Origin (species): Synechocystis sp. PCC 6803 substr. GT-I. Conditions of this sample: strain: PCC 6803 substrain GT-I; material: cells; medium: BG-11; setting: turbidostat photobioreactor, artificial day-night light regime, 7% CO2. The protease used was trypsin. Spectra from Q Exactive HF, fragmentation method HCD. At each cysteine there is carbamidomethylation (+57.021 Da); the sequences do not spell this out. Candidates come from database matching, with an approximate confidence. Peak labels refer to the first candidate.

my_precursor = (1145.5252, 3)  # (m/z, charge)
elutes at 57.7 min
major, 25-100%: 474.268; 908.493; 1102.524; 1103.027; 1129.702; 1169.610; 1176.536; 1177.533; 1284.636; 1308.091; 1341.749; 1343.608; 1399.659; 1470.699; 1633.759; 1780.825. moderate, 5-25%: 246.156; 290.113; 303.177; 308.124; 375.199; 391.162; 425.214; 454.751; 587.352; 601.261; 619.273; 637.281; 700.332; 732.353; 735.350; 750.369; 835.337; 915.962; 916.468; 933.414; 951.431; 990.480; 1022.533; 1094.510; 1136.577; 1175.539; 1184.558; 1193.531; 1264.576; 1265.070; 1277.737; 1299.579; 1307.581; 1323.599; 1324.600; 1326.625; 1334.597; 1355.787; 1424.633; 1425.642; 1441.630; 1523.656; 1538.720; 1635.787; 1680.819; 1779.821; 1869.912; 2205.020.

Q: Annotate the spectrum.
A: {"y2": 246.156, "b3-H2O": 290.113, "b3": 308.124, "y3": 375.199, "b4-H2O": 391.162, "int PQAQ": 425.214, "y8²⁺": 454.751, "y4": 474.268, "y5": 587.352, "b6-NH3": 619.273, "y12²⁺": 700.332, "b7-NH3": 732.353, "int PQAQFY": 735.350, "y8": 908.493, "y17²⁺": 990.480, "y9": 1022.533, "y19-NH3²⁺": 1094.510, "y19²⁺": 1103.027, "y10": 1169.610, "y20-H2O²⁺": 1175.539, "y20²⁺": 1184.558, "y21²⁺": 1264.576, "y21²⁺+i": 1265.070, "y11": 1284.636, "y22-NH3²⁺": 1299.579, "y22²⁺": 1308.091, "y23-H2O²⁺": 1334.597, "y23²⁺": 1343.608, "y12": 1399.659, "b25²⁺": 1424.633, "y13": 1470.699, "y14": 1633.759, "y15": 1780.825, "y19": 2205.020}

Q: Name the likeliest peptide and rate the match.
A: GYSTNLLASCYPQAQFYAN(deam)DFNPSHIVEAR (99%)

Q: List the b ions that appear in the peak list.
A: b3 and b25.